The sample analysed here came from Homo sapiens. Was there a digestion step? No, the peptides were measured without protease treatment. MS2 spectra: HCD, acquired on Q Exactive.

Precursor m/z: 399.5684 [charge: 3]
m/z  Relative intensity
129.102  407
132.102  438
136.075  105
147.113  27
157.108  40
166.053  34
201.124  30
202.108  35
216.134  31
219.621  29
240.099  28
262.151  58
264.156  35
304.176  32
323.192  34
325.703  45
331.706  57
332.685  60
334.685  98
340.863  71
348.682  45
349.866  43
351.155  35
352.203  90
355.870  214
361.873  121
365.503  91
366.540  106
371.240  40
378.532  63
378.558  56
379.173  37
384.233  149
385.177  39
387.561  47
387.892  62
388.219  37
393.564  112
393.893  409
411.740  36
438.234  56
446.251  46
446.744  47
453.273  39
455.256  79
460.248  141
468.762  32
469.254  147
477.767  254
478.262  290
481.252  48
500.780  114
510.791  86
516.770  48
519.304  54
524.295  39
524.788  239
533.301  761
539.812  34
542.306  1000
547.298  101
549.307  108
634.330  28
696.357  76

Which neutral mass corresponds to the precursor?
First m/z − 1.00728, then × 3: 1195.683 Da.

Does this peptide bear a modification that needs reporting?
No, nothing to report.

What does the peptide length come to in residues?
9 amino acid residues.

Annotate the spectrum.
ion	m/z
y1 +L	132.102
y5++	325.703
b2 +RF	304.176
b4 +KD	547.298
b5++ +R	352.203
b7++ +FS	469.254
b8++ +K	533.301
b7-H2O++	460.248
b8-H2O++	524.295
b8-NH3++	524.788
a4	519.304
p-H2O+++	393.564
p-NH3+++	393.893

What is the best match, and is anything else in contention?
RFKDRFSKL, 0.95

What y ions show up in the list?
y1 and y5.